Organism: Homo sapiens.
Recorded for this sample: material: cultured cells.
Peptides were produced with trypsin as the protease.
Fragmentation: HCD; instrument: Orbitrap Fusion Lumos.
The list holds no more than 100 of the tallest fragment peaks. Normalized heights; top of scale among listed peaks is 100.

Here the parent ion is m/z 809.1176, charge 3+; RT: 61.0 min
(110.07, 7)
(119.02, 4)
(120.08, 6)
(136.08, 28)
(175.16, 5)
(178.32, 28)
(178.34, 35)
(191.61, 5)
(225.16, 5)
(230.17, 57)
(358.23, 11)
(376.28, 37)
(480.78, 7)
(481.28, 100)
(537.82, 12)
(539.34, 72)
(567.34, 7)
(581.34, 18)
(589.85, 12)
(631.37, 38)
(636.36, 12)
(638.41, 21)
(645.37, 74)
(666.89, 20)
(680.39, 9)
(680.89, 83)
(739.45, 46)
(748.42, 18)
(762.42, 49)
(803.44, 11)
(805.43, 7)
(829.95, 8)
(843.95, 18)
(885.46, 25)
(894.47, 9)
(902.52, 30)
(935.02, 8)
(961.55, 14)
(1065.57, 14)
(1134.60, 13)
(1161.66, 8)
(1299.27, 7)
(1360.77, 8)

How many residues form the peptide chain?
Residues: 14.

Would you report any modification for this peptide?
Yes. Modification(s): a TMT 6/10/11-plex tag on the N-terminus, a TMT 6/10/11-plex tag on K3 and a TMT 6/10/11-plex tag on K14.

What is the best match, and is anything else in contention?
(tmt)-QMK(tmt)DISQAYYTVYK(tmt)
Confidence: secure, 99%

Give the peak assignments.
136.08: immonium Y | 230.17: whole tag | 358.23: b1 | 376.28: y1 | 481.28: b4++ | 537.82: b5++ | 539.34: y2 | 581.34: b6++ | 638.41: y3 | 645.37: b7++ | 680.89: b8++ | 739.45: y4 | 762.42: b9++ | 803.44: precursor-NH3+++ | 843.95: b10++ | 885.46: b11-H2O++ | 894.47: b11++ | 902.52: y5 | 961.55: b4 | 1161.66: b6 | 1360.77: b8

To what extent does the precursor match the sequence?
From the calculated m/z, 809.1183, an error of -0.9 ppm follows.

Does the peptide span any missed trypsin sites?
The number of missed sites is 1: after K3.

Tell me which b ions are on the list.
b1, b4, b5, b6, b7, b8, b9, b10 and b11.

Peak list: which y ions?
y1, y2, y3, y4 and y5.